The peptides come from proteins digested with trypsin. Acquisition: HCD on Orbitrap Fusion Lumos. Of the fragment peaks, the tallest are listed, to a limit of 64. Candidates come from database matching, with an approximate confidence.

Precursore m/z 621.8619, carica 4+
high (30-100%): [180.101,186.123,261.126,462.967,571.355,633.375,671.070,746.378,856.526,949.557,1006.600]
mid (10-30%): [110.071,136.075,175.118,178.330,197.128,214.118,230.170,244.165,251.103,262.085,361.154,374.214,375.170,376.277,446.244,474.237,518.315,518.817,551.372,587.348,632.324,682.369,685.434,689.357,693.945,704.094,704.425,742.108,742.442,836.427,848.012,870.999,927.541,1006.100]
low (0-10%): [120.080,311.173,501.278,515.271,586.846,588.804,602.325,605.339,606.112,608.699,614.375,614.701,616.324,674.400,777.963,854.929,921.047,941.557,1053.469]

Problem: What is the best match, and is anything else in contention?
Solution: IM(ox)NVIGEPIDERGPIK(tmt)TK(tmt)
Confidence in the match: almost certain, 99%
Lower-ranked matches: none

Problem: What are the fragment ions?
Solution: 186.123 is internal-NV-CO | 197.128 is b2-CH4SO+ | 214.118 is internal-NV | 230.170 is whole tag | 261.126 is b2+ | 262.085 is internal-M(ox)N | 311.173 is b3-CH4SO+ | 361.154 is internal-M(ox)NV | 375.170 is b3+ | 376.277 is y1+ | 446.244 is a4+ | 462.967 is y8+++ | 474.237 is b4+ | 551.372 is y6++ | 571.355 is y11+++ | 614.375 is y12+++ | 633.375 is y13+++ | 671.070 is y14+++ | 685.434 is y8-NH3++ | 693.945 is y8++ | 704.094 is y15+++ | 704.425 is y15+++ iso1 | 742.108 is y16+++ | 742.442 is y16+++ iso1 | 848.012 is y11-NH3++ | 856.526 is y11++ | 921.047 is y12++ | 949.557 is y13++ | 1006.100 is y14++ | 1006.600 is y14++ iso1

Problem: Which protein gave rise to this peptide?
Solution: ATP synthase F(1) complex subunit beta, mitochondrial (ATP5F1B, P06576), residues 144 to 161.

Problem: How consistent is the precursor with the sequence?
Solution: The calculated m/z equals 621.8620; accordingly, the error equals -0.1 ppm.

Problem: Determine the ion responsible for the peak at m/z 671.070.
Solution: The ion y14+++ accounts for m/z 671.070: the last 14 residues (IGEPIDERGPIKTK), charge 3+.